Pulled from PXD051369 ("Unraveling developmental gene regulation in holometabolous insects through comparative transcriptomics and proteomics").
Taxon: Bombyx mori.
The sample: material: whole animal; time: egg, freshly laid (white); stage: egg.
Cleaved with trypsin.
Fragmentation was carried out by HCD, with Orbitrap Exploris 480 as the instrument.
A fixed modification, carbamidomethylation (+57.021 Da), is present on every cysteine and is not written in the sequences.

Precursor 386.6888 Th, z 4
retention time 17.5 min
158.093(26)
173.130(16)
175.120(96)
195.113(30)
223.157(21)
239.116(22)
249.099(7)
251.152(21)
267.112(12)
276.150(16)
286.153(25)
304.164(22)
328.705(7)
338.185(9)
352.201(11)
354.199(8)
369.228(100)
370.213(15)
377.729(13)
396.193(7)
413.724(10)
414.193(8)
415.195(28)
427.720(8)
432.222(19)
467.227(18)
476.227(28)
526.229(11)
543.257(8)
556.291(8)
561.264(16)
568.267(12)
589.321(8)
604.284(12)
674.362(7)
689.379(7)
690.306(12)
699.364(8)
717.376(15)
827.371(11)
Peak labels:
| m/z | ion |
|---|---|
| 175.120 | y1 |
| 304.164 | y2 |
| 432.222 | y3 |
| 561.264 | y4 |
| 690.306 | y5 |
| 827.371 | y6 |
| 414.193 | y6(2+) |
| 239.116 | b2 |
| 338.185 | b3 |
| 467.227 | b4 |
| 604.284 | b5 |
| 717.376 | b6 |
| 427.720 | b7(2+) |
| 158.093 | y1-NH3 |
| 286.153 | y2-H2O |
| 415.195 | y3-NH3 |
| 543.257 | y4-H2O |
| 699.364 | b6-H2O |
| 689.379 | a6 |
| 223.157 | int HL-CO |
| 249.099 | int EH-H2O |
| 251.152 | int HL |
| 267.112 | int EH |
Interpretation: HTVEHLHEEQER
Conf.: confident, 99%
Mods: none
Theoretical neutral mass: 1542.7175 Da
Share of listed intensity explained: 58%
Backbone bonds with an ion: 10 of 11
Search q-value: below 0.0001
Precursor neutral mass: 1542.726 Da